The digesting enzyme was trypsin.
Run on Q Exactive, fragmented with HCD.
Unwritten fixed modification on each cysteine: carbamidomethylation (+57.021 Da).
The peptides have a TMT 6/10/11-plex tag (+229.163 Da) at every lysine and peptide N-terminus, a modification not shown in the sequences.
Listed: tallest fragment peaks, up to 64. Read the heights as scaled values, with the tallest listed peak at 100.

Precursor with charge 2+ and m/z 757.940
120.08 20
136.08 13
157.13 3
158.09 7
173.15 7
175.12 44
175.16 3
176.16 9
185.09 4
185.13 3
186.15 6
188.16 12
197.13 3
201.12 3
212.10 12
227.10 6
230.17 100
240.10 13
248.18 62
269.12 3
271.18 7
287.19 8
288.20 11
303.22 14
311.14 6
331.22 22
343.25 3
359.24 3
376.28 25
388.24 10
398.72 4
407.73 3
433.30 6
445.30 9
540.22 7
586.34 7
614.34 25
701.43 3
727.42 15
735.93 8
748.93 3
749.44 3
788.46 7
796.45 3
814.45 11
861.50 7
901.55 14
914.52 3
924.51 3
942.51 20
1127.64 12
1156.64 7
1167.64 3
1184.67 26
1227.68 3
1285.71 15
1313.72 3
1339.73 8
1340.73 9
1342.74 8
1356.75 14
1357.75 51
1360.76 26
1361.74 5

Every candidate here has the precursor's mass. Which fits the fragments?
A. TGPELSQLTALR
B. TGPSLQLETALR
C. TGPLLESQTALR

A - TGPELSQLTALR.

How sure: 0.99
Fragment assignments: y_1 at 175.12, y_2 at 288.20, y_3 at 359.24, y_6 at 701.43, y_7 at 788.46, y_8 at 901.55, y_10 at 1127.64, y_11 at 1184.67, b_1 at 331.22, b_2 at 388.24, b_4 at 614.34, b_5 at 727.42, b_6 at 814.45, b_7 at 942.51, b_9 at 1156.64, b_10 at 1227.68, y_1-17 at 158.09, y_2-17 at 271.18, y_11-17 at 1167.64, b_6-18 at 796.45, b_7-18 at 924.51, a_1 at 303.22, a_4 at 586.34, a_7 at 914.52, parent-18^2 at 748.93, intact tag at 230.17, parent-18^2 iso1 at 749.44